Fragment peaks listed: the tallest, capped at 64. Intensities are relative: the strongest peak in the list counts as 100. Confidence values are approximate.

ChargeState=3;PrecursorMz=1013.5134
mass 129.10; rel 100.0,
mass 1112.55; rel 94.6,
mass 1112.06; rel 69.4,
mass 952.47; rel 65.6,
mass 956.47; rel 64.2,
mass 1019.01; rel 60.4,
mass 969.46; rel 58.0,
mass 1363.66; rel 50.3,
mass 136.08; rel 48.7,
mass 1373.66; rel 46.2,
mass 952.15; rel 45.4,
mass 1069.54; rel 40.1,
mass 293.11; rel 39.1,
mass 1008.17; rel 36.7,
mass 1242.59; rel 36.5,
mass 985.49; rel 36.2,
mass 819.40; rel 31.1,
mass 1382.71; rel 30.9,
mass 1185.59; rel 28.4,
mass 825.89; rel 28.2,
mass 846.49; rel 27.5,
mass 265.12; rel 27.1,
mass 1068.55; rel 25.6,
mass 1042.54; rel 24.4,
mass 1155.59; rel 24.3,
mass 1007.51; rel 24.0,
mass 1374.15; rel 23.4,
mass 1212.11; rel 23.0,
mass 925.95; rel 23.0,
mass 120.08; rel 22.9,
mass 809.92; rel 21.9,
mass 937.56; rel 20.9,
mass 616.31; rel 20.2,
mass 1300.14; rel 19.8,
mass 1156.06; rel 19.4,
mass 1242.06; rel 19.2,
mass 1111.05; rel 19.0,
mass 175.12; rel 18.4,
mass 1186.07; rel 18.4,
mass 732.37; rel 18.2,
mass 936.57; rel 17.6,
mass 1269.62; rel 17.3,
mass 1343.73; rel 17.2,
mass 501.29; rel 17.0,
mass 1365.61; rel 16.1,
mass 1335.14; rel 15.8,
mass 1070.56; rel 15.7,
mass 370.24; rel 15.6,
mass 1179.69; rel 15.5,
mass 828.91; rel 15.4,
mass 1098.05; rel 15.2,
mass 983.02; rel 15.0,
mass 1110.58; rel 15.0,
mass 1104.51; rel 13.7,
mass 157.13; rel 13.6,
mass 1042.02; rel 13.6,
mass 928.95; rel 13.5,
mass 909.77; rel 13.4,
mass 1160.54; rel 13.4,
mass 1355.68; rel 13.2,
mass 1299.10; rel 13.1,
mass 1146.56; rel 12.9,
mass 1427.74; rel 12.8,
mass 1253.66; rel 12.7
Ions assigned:
| m/z | ion |
|---|---|
| 175.12 | y1 +R |
| 732.37 | y6 |
| 819.40 | y7 +S |
| 956.47 | y8 +H |
| 1069.54 | y9 +I |
| 1253.66 | y11 +AI |
| 1382.71 | y12 +E |
| 809.92 | y14++ +HV |
| 983.02 | y17++ +AFK |
| 1098.05 | y19++ +DD |
| 1212.11 | y21++ +ID |
| 1269.62 | y22++ +D |
| 1335.14 | y23++ +M |
| 1363.66 | y24++ +G |
| 370.24 | b4 |
| 501.29 | b5 +M |
| 616.31 | b6 +D |
| 828.91 | b15++ |
| 928.95 | b17++ +EA |
| 985.49 | b18++ +I |
| 1042.02 | b19++ +I |
| 1110.58 | b20++ +H |
| 1146.56 | y20-H2O++ |
| 157.13 | a2 |
| 1007.51 | precursor-H2O+++ |
| 120.08 | imm(F) |
Assignment: ALKGMDIDDDAFKHVEAIIHSMTPVER - very strong
Modifications: none; Chemical formula: C132H212N36O42S2; Explained intensity: 33%; Measured neutral mass: 3037.518 Da

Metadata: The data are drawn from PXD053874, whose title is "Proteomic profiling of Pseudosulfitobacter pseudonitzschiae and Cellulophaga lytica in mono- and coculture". The study covers Cellulophaga lytica and Pseudosulfitobacter pseudonitzschiae. Sample conditions: material: cells from agar colonies; medium: RMAR agar (1.2% agar). Digestion of the proteins employed trypsin. Instrument and fragmentation method: Orbitrap Exploris 480, HCD.